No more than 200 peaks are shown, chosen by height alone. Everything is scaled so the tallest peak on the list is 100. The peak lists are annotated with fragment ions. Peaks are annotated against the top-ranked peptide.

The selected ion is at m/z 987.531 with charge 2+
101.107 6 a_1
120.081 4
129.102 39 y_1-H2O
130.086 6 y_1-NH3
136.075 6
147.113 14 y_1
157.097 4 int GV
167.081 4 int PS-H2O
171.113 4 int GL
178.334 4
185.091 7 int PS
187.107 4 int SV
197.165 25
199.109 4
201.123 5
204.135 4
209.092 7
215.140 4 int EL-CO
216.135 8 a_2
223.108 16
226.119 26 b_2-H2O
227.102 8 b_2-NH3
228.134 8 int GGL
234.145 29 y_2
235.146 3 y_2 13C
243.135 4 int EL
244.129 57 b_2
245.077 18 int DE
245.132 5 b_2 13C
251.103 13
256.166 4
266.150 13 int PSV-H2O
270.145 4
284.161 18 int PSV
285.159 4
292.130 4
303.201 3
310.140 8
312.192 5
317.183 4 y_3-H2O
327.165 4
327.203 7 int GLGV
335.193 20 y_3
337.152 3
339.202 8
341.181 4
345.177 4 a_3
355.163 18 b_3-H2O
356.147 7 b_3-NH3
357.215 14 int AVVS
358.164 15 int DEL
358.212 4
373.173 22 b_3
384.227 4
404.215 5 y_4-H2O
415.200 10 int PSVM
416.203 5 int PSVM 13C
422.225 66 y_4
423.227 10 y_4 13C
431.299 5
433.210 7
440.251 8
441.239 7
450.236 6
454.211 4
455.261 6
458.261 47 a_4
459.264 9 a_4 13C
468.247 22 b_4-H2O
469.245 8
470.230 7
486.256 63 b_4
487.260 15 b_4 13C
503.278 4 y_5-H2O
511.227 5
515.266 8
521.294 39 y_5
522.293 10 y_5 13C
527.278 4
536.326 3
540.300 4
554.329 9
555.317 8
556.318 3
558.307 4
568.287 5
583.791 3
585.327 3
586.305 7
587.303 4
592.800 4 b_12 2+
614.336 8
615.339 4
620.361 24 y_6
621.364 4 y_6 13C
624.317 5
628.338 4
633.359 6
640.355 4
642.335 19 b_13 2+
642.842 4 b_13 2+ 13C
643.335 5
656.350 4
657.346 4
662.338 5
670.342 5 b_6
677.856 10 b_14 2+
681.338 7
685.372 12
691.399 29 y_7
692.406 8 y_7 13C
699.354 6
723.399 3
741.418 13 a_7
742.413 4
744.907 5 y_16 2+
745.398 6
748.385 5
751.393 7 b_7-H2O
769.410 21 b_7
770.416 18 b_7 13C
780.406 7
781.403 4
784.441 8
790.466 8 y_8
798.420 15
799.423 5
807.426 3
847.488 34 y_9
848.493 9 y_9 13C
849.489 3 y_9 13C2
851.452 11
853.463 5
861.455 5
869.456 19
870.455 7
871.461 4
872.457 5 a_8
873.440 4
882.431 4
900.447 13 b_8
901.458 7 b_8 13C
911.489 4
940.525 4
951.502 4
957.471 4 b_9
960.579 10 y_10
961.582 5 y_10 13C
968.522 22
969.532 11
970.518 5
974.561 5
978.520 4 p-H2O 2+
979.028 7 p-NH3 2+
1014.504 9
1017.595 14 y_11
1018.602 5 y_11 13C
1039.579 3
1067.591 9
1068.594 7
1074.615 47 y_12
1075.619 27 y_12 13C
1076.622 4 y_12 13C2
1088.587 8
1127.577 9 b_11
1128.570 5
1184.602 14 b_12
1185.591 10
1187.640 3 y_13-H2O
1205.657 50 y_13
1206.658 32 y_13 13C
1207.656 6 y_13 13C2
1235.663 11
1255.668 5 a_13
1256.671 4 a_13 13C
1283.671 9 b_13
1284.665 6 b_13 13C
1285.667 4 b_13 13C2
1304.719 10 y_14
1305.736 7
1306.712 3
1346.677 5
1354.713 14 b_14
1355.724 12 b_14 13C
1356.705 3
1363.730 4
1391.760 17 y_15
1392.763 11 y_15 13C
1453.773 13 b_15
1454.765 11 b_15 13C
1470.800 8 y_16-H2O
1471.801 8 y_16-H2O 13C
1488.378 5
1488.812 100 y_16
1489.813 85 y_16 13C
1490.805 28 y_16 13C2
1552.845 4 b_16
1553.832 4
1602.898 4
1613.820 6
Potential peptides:
#1 KDELPSVMGGLGVAVVSTSK	0.99
Mods: none
Elemental formula: C85H148N22O29S
Share of listed intensity explained: 71%
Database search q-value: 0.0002
From protein: Small ribosomal subunit protein uS8 (rpsH, Q9KNZ8)
Location: 89-108
Observed mass: 1973.047 Da
Order not shown by the fragments: K1-D2

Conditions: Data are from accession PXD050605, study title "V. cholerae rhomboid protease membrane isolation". The material is from Vibrio cholerae O1 biovar El Tor str. N16961. Sample conditions: strain: N16961; material: membrane fraction; fraction: gel band 10. Protein cleavage by trypsin. Instrument of acquisition: Orbitrap Fusion Lumos.